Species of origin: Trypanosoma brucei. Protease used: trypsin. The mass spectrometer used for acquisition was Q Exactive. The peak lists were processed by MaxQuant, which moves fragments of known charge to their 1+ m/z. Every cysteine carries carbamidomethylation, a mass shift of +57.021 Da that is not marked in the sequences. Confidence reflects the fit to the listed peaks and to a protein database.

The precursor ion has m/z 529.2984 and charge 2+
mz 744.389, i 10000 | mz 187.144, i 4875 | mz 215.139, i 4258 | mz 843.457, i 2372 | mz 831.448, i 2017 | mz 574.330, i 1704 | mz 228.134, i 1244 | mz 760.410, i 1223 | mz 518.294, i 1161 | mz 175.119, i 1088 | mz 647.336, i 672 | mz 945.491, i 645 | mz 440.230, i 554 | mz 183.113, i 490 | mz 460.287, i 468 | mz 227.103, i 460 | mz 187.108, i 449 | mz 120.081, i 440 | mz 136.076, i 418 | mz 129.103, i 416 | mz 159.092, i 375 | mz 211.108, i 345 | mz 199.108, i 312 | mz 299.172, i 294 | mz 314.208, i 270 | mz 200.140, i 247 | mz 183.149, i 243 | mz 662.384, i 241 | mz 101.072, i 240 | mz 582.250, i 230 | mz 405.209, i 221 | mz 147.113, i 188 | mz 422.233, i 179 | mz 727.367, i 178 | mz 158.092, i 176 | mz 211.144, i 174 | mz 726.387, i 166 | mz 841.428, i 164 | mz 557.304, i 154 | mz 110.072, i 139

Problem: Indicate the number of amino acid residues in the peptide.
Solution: It contains 9 residues.

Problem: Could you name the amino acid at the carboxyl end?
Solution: R, arginine.

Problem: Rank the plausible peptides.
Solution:
- TIVPELTER [99%]

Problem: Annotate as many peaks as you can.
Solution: 175.119 y1, 405.209 y3, 518.294 y4, 647.336 y5, 744.389 y6, 843.457 y7, 422.233 y7(2+), 215.139 b2, 314.208 b3, 158.092 y1-NH3, 727.367 y6-NH3, 187.144 a2, 199.108 int. PE-CO, 227.103 int. PE